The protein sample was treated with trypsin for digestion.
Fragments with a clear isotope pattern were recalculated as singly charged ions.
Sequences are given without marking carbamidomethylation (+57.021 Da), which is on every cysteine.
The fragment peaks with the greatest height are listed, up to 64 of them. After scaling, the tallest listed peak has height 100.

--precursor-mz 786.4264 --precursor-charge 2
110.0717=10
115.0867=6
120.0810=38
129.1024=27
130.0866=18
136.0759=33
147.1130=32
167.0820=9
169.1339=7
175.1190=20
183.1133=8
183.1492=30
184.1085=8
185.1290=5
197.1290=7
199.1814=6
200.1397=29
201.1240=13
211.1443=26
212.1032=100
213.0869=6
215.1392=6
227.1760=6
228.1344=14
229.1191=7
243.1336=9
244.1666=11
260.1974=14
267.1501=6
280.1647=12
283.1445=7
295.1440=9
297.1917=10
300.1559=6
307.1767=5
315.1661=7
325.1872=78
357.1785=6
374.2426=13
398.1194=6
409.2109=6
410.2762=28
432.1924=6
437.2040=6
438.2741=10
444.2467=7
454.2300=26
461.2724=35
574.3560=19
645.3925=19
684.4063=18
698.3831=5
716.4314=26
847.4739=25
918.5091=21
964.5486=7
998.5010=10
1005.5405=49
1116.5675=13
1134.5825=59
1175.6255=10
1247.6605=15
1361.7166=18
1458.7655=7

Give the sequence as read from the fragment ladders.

The 2+ precursor at m/z 786.4264 corresponds to a neutral mass of 1570.838 Da.

y-ion ladder, read starting at the C-terminus, from H2O plus a proton (19.018):
y1 147.1130: +128.0952 = K
y2 260.1974: +113.0844 = L/I
y3 374.2426: +114.0452 = N
y4 461.2724: +87.0298 = S
y5 574.3560: +113.0836 = L/I
y6 645.3925: +71.0365 = A
y7 716.4314: +71.0389 = A
y8 847.4739: +131.0425 = M
y9 918.5091: +71.0352 = A
y10 1005.5405: +87.0314 = S
y11 1134.5825: +129.0420 = E
y12 1247.6605: +113.0780 = L/I
y13 1361.7166: +114.0561 = N
y14 1458.7655: +97.0489 = P
How far from the last y ion to MH+? 113.08 = L/I

b ions: N-terminus first, starting mass one proton (1.007):
b2 211.1443: +210.1370 = a mass that would fit L/I + P
b3 325.1872: +114.0429 = N
b4 438.2741: +113.0869 = L/I
b 998.5010: +560.2269 = a gap, not read here

This spectrum was matched to LPNIESAMAALSNLK, which has a computed mass of 1570.839 Da. Caveat: nothing in these steps tells L from I.

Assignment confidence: 99%
Annotated peaks:
m/z 147.1130: y1
m/z 260.1974: y2
m/z 374.2426: y3
m/z 461.2724: y4
m/z 574.3560: y5
m/z 645.3925: y6
m/z 716.4314: y7
m/z 847.4739: y8
m/z 918.5091: y9
m/z 1005.5405: y10
m/z 1134.5825: y11
m/z 1247.6605: y12
m/z 1361.7166: y13
m/z 1458.7655: y14
m/z 211.1443: b2
m/z 325.1872: b3
m/z 438.2741: b4
m/z 998.5010: b10
m/z 129.1024: y1-H2O
m/z 130.0866: y1-NH3
m/z 444.2467: y4-NH3
m/z 1116.5675: y11-H2O
m/z 307.1767: b3-H2O
m/z 183.1492: a2
m/z 297.1917: a3
m/z 410.2762: a4
m/z 183.1133: internal-LS-H2O
m/z 184.1085: internal-PN-CO
m/z 185.1290: internal-AL
m/z 200.1397: internal-NI-CO
m/z 201.1240: internal-LS
m/z 212.1032: internal-PN
m/z 215.1392: internal-IE-CO
m/z 228.1344: internal-NI
m/z 243.1336: internal-IE
m/z 315.1661: internal-LSN
m/z 357.1785: internal-NIE
m/z 454.2300: internal-PNIE